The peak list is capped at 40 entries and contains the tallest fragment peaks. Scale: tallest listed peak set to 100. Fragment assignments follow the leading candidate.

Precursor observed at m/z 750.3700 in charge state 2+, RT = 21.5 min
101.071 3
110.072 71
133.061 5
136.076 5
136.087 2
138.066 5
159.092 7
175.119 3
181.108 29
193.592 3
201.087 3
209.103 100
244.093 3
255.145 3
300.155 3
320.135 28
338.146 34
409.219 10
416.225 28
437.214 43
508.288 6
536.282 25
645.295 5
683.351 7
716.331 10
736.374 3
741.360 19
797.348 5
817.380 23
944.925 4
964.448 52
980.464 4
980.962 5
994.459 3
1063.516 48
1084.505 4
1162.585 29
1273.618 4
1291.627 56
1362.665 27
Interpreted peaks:
mz,ion
110.07,immonium H
175.12,y1
181.11,a2
201.09,internal AE
209.10,b2
255.15,y2-NH3
300.16,internal AEV
320.14,b3-H2O
338.15,b3
409.22,a4
416.23,y4
437.21,b4
508.29,a5
536.28,b5
645.30,y6
683.35,b6
716.33,y7
741.36,precursor-H2O^2+
817.38,y8
964.45,y9
1063.52,y10
1084.51,b10
1162.59,y11
1273.62,y12-H2O
1291.63,y12
1362.67,y13
Best candidate: HAEVVFTANDSGPR (strong, 90%)
Monoisotopic mass: 1498.7165 Da
Mass error: +6.0 ppm
Explained intensity: 92%
Backbone bonds with an ion: 10 of 13
Protein: Transthyretin (TTR, P02766)
Protein positions: 110-123
Neutral mass: 1498.725 Da
Residues the ladder does not order: N9-D10, S11-P13

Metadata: Organism of origin: Homo sapiens. Sample details: material: blood plasma. The experiment used HCD for fragmentation.